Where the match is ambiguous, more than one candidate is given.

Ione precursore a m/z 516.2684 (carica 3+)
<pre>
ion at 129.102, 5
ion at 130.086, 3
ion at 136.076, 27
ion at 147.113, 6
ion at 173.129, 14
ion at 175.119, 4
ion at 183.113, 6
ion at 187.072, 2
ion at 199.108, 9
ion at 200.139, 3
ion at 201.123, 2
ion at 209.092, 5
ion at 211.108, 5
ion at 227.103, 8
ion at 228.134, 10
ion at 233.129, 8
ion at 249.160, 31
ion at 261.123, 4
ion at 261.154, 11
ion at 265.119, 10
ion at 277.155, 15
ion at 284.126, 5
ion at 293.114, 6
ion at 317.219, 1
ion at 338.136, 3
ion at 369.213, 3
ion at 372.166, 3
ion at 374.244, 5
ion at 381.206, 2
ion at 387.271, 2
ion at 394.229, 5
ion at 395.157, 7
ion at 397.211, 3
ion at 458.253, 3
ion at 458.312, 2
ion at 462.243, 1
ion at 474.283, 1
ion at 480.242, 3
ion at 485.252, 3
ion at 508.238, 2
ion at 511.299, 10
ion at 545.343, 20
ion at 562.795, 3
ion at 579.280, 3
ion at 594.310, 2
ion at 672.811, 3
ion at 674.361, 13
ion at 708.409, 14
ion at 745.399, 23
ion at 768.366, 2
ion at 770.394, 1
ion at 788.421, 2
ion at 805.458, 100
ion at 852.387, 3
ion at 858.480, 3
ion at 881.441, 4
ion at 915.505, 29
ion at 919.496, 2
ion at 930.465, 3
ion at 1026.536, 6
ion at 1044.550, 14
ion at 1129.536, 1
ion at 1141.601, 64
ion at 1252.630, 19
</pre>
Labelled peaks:
  129.102 y1-H2O+
  130.086 y1-NH3+
  136.076 imm(Y)
  147.113 y1+
  187.072 internal EG
  199.108 internal EP-CO
  200.139 internal LN-CO
  209.092 internal EP-H2O
  227.103 internal EP
  228.134 internal LN
  249.160 a2+
  261.154 y2+
  265.119 internal YE-CO
  277.155 b2+
  284.126 internal PEG
  293.114 internal YE
  372.166 internal AYH
  374.244 y3+
  381.206 y10+++
  397.211 internal PEGL
  458.253 y8++
  485.252 internal LAYH
  511.299 y4+
  562.795 y10-NH3++
  674.361 y5+
  745.399 y6+
  858.480 y7+
  915.505 y8+
  1026.536 y9-H2O+
  1044.550 y9+
  1141.601 y10+
  1252.630 y11-H2O+
Call: IYEPEGLAYHLNK
Est. probability: 99%
Theoretical neutral mass: 1545.7827 Da; Protein's organism: Trichoplusia ni; Precursor neutral mass: 1545.783 Da; Order not fixed by the main ion series: I1-Y2

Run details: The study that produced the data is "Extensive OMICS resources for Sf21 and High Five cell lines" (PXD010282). The study covers Spodoptera frugiperda and Trichoplusia ni. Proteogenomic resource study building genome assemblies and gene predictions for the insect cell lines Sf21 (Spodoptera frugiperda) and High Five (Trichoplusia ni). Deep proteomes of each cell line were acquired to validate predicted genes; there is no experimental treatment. Experimental condition: strain: High Five; material: cells; extract: tryptic peptides, high pH reversed-phase prefractionated; method: MaxQuant Andromeda peak list, HCD FTMS. The enzyme used for digestion was trypsin. Peaks come from MaxQuant's processed lists, in which most multiply charged fragments are given as 1+.